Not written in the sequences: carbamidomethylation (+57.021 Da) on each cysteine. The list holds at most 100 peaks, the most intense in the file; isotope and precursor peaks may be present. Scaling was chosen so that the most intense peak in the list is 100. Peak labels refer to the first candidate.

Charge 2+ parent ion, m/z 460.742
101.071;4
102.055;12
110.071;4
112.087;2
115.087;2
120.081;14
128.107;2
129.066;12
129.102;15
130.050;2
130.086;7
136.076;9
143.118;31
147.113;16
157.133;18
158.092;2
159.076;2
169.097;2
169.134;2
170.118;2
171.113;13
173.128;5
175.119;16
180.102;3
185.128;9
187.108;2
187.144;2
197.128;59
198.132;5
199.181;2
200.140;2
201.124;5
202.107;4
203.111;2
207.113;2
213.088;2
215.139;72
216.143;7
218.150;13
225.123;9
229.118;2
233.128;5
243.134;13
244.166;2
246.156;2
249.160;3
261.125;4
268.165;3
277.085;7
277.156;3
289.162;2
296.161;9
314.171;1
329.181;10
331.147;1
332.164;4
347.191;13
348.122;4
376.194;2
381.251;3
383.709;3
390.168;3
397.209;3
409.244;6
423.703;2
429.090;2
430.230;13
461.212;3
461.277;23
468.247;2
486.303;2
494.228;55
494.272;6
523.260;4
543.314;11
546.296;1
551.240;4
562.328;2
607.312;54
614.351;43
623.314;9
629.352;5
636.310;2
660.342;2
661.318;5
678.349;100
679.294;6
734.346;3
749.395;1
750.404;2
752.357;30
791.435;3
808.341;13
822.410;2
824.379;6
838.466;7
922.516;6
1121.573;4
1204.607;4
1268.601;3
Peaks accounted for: 102.055: a1; 129.102: y1-H2O; 130.086: y1-NH3; 147.113: y1; 157.133: int IA-CO; 185.128: int IA; 200.140: y2-H2O; 201.124: y2-NH3; 215.139: a2; 216.143: a2 iso1; 218.150: y2; 225.123: b2-H2O; 243.134: b2; 261.125: int LM[Oxidation]; 277.085: int M[Oxidation]E; 296.161: b3-H2O; 314.171: b3; 329.181: y3-H2O; 332.164: int ALM[Oxidation]; 347.191: y3; 348.122: int M[Oxidation]EA; 390.168: int LM[Oxidation]E; 409.244: b4-H2O; 430.230: y4-CH4SO; 494.228: y4; 543.314: y5-CH4SO; 607.312: y5; 614.351: y6-CH4SO; 660.342: y6-H2O; 661.318: y6-NH3; 678.349: y6; 791.435: y7
Sequence: EIALM[Oxidation]EAK (confidence 99%)
Chemical formula: C39H69N9O14S | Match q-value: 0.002 | Residues the ladder does not order: none

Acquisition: Species of origin: Nicotiana benthamiana. Conditions of this sample: material: leaf nuclear fractions and isolated Cajal bodies; extract: fluorescence-activated sorted nuclei and particles, crosslink reversed; method: label-free, Orbitrap Exploris 480, top20 HCD; pooled peak list. Peptides were produced with trypsin as the protease. Note that fragments of known charge are reported as if singly charged.